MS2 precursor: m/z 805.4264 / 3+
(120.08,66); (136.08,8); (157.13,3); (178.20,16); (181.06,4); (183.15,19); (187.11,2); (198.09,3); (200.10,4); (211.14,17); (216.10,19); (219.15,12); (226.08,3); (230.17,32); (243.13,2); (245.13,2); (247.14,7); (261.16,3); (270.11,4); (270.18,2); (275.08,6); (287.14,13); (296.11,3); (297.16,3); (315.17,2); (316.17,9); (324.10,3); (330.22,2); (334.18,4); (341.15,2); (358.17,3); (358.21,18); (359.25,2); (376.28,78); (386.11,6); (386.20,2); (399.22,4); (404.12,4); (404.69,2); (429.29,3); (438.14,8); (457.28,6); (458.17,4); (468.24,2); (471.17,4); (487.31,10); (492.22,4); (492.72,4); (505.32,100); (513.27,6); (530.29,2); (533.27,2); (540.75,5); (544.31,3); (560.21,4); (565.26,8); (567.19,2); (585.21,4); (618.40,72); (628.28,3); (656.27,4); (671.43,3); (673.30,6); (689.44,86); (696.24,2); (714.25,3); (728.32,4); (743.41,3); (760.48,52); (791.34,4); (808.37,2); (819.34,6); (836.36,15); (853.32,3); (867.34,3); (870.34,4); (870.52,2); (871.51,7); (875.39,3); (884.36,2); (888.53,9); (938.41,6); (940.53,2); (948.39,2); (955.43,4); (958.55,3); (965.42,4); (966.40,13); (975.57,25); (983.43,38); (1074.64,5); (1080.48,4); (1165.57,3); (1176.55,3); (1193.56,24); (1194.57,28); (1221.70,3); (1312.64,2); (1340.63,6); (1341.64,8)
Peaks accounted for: 120.08 is imm. F, 136.08 is imm. Y, 183.15 is PI-28 internal, 187.11 is VS internal, 198.09 is SQ-18 internal, 200.10 is QA internal, 211.14 is PI internal, 216.10 is SQ internal, 219.15 is FV-28 internal, 230.17 is intact tag, 243.13 is LE internal, 245.13 is FP internal, 247.14 is FV internal, 261.16 is IF internal, 270.18 is b3, 275.08 is NC[Carbamidomethyl] internal, 287.14 is SQA internal, 296.11 is C[Carbamidomethyl]Y-28 internal, 297.16 is VSQ-18 internal, 315.17 is VSQ internal, 316.17 is FVS-18 internal, 324.10 is C[Carbamidomethyl]Y internal, 334.18 is FVS internal, 358.17 is SQAA internal, 358.21 is FPI internal, 359.25 is y1-17, 376.28 is y1, 386.11 is ENC[Carbamidomethyl]-18 internal, 386.20 is VSQA internal, 399.22 is b4, 404.12 is ENC[Carbamidomethyl] internal, 438.14 is NC[Carbamidomethyl]Y internal, 457.28 is PIFV internal, 471.17 is C[Carbamidomethyl]YF internal, 487.31 is y2-18, 505.32 is y2, 513.27 is b5, 544.31 is PIFVS internal, 567.19 is ENC[Carbamidomethyl]Y internal, 585.21 is NC[Carbamidomethyl]YF internal, 618.40 is y3, 656.27 is b6-17, 671.43 is y4-18, 673.30 is b6, 689.44 is y4, 760.48 is y5, 808.37 is a7, 819.34 is b7-17, 836.36 is b7, 870.52 is y6-18, 871.51 is y6-17, 888.53 is y6, 955.43 is a8, 965.42 is b8-18, 966.40 is b8-17, 975.57 is y7, 983.43 is b8, 1074.64 is y8, 1080.48 is b9, 1165.57 is a10, 1176.55 is b10-17, 1193.56 is b10, 1194.57 is b10 M+1, 1221.70 is y9, 1312.64 is a11, 1340.63 is b11, 1341.64 is b11 M+1
Putative peptide: LGVENC[Carbamidomethyl]YFPIFVSQAALEK[TMT6plex]
Confidence: 99%
Precursor mass error: +0.8 ppm
Intensity explained: 88%
Cleavages seen: 16 of 18
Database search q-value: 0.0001
Protein's organism: Mus musculus
Neutral mass: 2413.257 Da
Residues whose order the peaks leave open: L1-V3

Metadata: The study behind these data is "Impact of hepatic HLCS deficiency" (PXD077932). Organism(s): Mus musculus. Experimental condition: run type: fraction series; material: liver; genotype: Hlcs floxed; time: 24 h fasted; tmt mix: eGFP-injected control and iCre-injected Hlcs liver knockout; fraction: 8. Digestion: trypsin. For these measurements the instrument was Orbitrap Fusion Lumos and fragmentation was done by HCD.